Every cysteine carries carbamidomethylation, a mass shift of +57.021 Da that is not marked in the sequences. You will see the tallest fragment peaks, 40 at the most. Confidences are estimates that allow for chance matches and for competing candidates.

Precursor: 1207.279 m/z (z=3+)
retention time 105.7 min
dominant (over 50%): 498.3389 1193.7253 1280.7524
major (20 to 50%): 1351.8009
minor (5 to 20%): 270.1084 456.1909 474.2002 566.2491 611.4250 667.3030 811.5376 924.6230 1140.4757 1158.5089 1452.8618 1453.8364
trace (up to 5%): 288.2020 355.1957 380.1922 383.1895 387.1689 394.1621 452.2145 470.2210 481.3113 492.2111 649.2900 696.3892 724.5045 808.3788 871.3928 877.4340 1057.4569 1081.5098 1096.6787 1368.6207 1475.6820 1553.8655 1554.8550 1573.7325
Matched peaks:
288.20,y2 +LR
498.34,y4 +PI
611.43,y5 +I
724.50,y6 +L
811.54,y7 +S
924.62,y8 +I
1096.68,y10 +GD
1193.73,y11 +P
1280.75,y12 +S
1351.80,y13 +A
1553.87,y15 +TT
492.21,b5
871.39,b9
1057.46,b11 +GE
1158.51,b12 +T
481.31,y4-NH3
387.17,b4-H2O
474.20,b5-H2O
270.11,internal-PGD
380.19,internal-PGPQ
383.19,internal-PGDI
394.16,internal-TYE
470.22,internal-PGDIS
Best match: AMTTSPGPQGETPLGFTYETTTASPGDISLIPILR - almost certain, 99%
Modified residues: none; Monoisotopic mass: 3618.8127 Da; Intensity explained: 83%; From protein: uracil phosphoribosyltransferase (SMACR_00078, A0A8S8ZHV5)

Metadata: Source species: Sordaria macrospora. Experimental condition: strain: R19027 (wild type); genotype: wild type; genome: PRJNA391581; material: mycelium; time: 7 days; medium: BMM liquid medium; method: trypsin digestion, pH 8. Proteins were cut into peptides with trypsin.